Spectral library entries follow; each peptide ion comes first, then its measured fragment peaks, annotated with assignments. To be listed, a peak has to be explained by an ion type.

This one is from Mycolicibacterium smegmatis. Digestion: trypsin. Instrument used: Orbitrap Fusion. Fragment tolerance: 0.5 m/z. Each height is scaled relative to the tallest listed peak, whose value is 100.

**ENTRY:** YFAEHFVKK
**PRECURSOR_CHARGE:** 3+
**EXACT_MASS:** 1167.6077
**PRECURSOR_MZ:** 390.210
mz,I,annotation
521.4,4,y4
374.3,5,y3
283.2,8,a2
275.2,10,y2
147.1,17,y1
136.1,100,imm Y
129.1,39,y1-H2O
120.2,16,imm F
P(correct): 99%

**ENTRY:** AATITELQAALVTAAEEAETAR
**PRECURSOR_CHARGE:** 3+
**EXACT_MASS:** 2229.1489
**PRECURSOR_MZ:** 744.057
mz,I,annotation
1147.6,41,y11
1049.5,59,y10 13C
1048.5,94,y10
970.5,16,b10
953.6,19,b10-H2O 13C
952.5,25,b10-H2O
948.4,30,y9 13C
947.5,63,y9
899.5,25,b9
881.5,17,b9-H2O
877.4,55,y8 13C
876.4,100,y8
806.4,30,y7 13C
805.4,83,y7
677.4,23,y6 13C
676.4,78,y6
658.3,18,y6-H2O
569.3,20,b6-H2O
548.3,21,y5 13C
547.3,60,y5
476.4,41,y4
347.2,33,y3
339.3,29,b4-H2O
329.3,22,y3-H2O or a4
244.1,51,b3
226.1,48,b3-H2O
175.0,37,y1
143.1,31,b2
P(correct): 99%

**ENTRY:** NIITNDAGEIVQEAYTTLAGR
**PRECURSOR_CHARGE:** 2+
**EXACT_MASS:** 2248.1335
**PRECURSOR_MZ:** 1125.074
mz,I,annotation
1322.8,21,y12 13C
1321.6,28,y12
1208.6,38,y11
1109.6,33,y10
852.4,42,y8
782.5,19,y7 13C
781.4,32,y7
654.3,25,b6-NH3
619.4,15,y6 13C
618.4,45,y6
517.4,31,y5
442.2,18,b4
425.3,22,b4-NH3
416.3,27,y4
341.1,16,b3
303.2,21,y3
232.1,29,y2
228.2,100,b2
215.1,21,y2-NH3
200.1,91,a2
175.1,26,y1
P(correct): 99%